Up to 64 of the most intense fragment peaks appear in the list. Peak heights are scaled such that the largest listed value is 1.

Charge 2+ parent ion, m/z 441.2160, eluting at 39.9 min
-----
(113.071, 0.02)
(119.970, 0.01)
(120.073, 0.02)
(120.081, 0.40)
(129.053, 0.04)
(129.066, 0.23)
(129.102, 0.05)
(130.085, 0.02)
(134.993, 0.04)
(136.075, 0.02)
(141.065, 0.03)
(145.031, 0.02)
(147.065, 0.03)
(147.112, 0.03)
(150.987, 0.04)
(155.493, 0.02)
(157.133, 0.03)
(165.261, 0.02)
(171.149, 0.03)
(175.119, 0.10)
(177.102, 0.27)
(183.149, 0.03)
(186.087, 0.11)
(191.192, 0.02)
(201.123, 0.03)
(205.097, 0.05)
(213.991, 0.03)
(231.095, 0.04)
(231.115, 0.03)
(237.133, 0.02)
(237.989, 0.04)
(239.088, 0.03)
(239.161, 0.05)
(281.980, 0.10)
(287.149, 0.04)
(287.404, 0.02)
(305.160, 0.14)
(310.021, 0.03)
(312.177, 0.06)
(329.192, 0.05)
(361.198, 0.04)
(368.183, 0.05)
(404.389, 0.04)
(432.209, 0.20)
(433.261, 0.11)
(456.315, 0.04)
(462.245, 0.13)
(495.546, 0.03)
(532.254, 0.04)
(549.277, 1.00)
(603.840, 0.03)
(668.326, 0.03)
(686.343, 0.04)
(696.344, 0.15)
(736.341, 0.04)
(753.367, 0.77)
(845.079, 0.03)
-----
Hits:
1) GAGFSTWR - very high, 99%
PTMs: none; Formula: C40H56N12O11; Mass error: -1.9 ppm; Cleavages seen: 6 of 7; Neutral mass: 880.417 Da
Assignments: 120.081 imm(F); 129.066 b2; 175.119 y1; 177.102 internal-GF-CO; 186.087 b3; 205.097 internal-GF; 361.198 y2; 368.183 y6-H2O^2; 432.209 precursor-H2O^2; 462.245 y3; 532.254 y4-NH3; 549.277 y4; 696.344 y5; 736.341 y6-NH3; 753.367 y6

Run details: In terms of species, the sample is from Homo sapiens. Proteolytic enzyme: trypsin. The peptide ions were fragmented by HCD.